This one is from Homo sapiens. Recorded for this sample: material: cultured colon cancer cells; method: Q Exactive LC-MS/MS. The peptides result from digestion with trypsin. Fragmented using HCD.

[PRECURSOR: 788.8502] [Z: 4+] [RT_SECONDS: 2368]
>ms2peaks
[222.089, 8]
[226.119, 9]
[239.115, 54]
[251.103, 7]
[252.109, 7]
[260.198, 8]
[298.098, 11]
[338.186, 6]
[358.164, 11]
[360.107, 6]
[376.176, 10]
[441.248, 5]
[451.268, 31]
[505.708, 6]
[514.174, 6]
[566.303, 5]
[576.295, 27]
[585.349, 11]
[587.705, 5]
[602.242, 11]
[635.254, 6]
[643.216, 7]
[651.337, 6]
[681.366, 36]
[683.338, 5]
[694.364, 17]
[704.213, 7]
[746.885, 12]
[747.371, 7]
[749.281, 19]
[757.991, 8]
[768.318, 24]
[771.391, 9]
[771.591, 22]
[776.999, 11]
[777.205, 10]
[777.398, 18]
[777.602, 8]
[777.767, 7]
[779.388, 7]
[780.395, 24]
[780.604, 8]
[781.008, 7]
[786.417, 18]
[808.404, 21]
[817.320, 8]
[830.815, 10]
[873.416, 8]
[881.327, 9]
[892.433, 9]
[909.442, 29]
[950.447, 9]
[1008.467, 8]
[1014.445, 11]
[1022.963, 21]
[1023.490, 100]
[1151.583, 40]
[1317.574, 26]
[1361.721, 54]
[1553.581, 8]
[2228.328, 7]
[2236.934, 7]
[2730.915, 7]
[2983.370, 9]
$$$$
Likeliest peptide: THHC(+57.02)SEEKEDEDYMPIKNTNQDIYR (prob. 99%)
Monoisotopic mass: 3151.3611 Da
Error: +3.3 ppm
Cleavages seen: 15 of 24
Measured neutral mass: 3151.372 Da
Order not shown by the fragments: T1-H2, C4-E7, K8-D10, E11-D12, P15-I16, Y24-R25
Identified fragments:
239.115	b2
298.098	internal-HC(+57.02)
338.186	y2
358.164	b3-H2O
360.107	internal-DED
376.176	b3
451.268	y3
514.174	internal-HC(+57.02)SE
566.303	y4
576.295	y9++
681.366	y11++
694.364	y5
746.885	y12++
749.281	b12++
808.404	y6
830.815	b13++
881.327	b7
892.433	y7-NH3
909.442	y7
950.447	y15++
1023.490	y8
1151.583	y9
1361.721	y11